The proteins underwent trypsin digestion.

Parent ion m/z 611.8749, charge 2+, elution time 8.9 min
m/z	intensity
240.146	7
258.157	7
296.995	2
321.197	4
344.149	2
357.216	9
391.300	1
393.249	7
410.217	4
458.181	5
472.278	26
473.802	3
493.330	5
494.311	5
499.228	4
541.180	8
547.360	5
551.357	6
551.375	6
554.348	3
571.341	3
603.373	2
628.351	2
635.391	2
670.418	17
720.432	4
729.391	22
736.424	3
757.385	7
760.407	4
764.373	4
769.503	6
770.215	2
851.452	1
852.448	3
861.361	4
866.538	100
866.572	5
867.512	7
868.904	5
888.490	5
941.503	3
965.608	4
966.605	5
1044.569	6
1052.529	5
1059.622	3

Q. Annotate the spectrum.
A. y4+ at 472.278; y5+ at 571.341; y6+ at 670.418; y8+ at 866.538; y9+ at 965.608; y10++ at 547.360; b3+ at 357.216; b10-NH3+ at 1059.622; prec-NH3++ at 603.373

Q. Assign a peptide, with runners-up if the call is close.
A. EKVPVVVPEVK
Confidence in the match: secure, 99%
Also possible: -

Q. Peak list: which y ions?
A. y4, y5, y6, y8, y9 and y10.

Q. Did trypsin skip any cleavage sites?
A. Yes, 1; the enzyme did not cut after K2.

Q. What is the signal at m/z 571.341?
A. The signal at m/z 571.341 is annotated y5+: the last 5 residues (VPEVK), charge 1+.

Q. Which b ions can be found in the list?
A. b3.